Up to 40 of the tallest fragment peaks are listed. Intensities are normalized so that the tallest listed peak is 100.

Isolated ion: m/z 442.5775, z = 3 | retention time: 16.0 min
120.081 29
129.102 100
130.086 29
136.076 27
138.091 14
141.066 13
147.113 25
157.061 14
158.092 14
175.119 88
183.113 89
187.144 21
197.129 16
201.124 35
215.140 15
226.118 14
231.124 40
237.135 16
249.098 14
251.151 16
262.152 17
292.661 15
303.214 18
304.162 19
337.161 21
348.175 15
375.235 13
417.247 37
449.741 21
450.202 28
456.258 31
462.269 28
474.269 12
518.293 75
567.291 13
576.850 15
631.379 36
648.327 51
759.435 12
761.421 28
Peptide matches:
#1 SDKHVQITIER (confidence 99%)
Modifications: none; Intensity explained: 27%; Bond coverage: 6 of 10; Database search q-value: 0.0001; Protein match: von Willebrand factor A domain-containing protein 8 (Vwa8, Q8CC88); Protein positions: 1532-1542; Termini: one end was not made by the enzyme; Residues the ladder does not order: S1-V5
Fragment assignments:
y1: 175.119
y2: 304.162
y3: 417.247
y4: 518.293
y5: 631.379
y6: 759.435
b5: 567.291
b6^2: 348.175
y1-NH3: 158.092

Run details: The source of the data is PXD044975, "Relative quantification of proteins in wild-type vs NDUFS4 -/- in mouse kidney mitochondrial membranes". The sample was obtained from Mus musculus. Sample conditions: material: kidney mitochondrial membranes; genotype: Ndufs4 knockout (-/-); health: Leigh syndrome model; time: age 4-5 weeks. The digesting enzyme was trypsin. MS instrument: Q Exactive HF | fragmentation: HCD.